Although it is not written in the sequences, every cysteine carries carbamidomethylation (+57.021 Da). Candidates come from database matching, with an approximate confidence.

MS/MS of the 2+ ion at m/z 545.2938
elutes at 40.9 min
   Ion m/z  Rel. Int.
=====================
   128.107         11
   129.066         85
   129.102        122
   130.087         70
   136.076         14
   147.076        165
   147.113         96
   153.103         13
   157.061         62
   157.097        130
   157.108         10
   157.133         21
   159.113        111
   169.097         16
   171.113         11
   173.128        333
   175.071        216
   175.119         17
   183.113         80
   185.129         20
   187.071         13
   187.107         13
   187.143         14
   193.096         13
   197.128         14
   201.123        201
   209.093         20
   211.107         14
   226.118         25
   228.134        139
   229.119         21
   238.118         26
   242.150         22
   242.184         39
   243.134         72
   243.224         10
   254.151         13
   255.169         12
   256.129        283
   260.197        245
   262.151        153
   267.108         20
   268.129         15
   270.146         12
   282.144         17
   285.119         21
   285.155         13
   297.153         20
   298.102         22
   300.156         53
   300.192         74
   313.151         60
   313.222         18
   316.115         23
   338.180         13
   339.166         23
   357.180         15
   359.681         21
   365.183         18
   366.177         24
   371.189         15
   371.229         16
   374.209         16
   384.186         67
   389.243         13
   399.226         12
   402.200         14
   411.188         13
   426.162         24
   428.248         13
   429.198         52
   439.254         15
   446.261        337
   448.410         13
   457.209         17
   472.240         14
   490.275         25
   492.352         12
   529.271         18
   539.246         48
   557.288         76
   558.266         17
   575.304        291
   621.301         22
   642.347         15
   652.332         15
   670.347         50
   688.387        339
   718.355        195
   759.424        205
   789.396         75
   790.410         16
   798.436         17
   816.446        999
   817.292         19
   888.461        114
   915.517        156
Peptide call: SSVGALEGQ[Deamidated]LK
Confidence: almost certain, 99%
PTMs: deamidation on Q9
Calculated monoisotopic mass: 1088.5714 Da
Precursor mass error: +1.6 ppm
Explained intensity: 69%
Bond coverage: 9 of 10
Protein's organism: Homo sapiens
Residues whose order the peaks leave open: none
Peaks accounted for:
- 129.07: int(GA)
- 129.10: y1-H2O
- 130.09: y1-NH3
- 147.08: a2
- 147.11: y1
- 157.06: b2-H2O
- 157.10: int(VG)
- 157.13: int(AL-CO)
- 159.11: int(SV-CO)
- 169.10: int(SV-H2O)
- 175.07: b2
- 185.13: int(AL)
- 187.07: int(EG)
- 187.11: int(SV)
- 228.13: int(VGA)
- 242.15: int(GAL)
- 243.13: int(LE)
- 256.13: b3-H2O
- 260.20: y2
- 282.14: int(LEG-H2O)
- 298.10: int(EGQ[Deamidated]-H2O)
- 300.16: int(LEG)
- 313.15: b4-H2O
- 316.12: int(EGQ[Deamidated])
- 371.19: int(GALE)
- 371.23: y3-H2O
- 384.19: b5-H2O
- 389.24: y3
- 402.20: b5
- 428.25: y4-H2O
- 429.20: int(LEGQ[Deamidated])
- 446.26: y4
- 557.29: y5-H2O
- 575.30: y5
- 688.39: y6
- 759.42: y7
- 798.44: y8-H2O
- 816.45: y8
- 915.52: y9

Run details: Sampled organism(s): Homo sapiens. How were the ions fragmented? By HCD.